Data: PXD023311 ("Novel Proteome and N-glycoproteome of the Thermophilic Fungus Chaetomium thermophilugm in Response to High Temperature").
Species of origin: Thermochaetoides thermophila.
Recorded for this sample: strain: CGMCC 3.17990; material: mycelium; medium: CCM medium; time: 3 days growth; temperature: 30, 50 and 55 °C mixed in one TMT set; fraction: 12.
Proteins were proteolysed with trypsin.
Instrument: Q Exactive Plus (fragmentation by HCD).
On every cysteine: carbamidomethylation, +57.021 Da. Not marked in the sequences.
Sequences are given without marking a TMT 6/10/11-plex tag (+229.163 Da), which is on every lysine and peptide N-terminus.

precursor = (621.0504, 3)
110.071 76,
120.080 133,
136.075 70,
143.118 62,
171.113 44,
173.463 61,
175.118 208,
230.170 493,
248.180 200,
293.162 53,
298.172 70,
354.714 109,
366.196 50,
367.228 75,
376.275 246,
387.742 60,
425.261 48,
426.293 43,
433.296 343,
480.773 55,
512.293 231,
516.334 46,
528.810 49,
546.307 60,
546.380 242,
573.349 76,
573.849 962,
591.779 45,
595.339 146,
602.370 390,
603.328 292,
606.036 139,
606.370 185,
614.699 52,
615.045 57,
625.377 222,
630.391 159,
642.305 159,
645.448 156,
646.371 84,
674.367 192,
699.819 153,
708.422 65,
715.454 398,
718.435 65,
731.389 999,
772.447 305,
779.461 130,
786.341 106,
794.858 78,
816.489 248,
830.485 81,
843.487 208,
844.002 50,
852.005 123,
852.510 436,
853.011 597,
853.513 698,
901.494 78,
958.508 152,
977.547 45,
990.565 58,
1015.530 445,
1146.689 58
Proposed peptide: PVTKFDIPEK
Conf.: 0.99
Mods: only the fixed ones
Theoretical neutral mass: 1860.1329 Da
Error: -1.9 ppm
Matched intensity: 26%
Cleavages seen: 6 of 9
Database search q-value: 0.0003
Organism: Chaetomium thermophilum
Order not shown by the fragments: P1-V2, T3-K4, P8-E9
Peak labels: F immonium 120.080, cleaved tag 230.170, y1 376.275, b2 426.293, b5 2+ 516.334, b6 2+ 573.849, y3 602.370, p-H2O 3+ 615.045, b7 2+ 630.391, y4 715.454, y8 2+ 718.435, y5 830.485, y6 977.547, b6 1146.689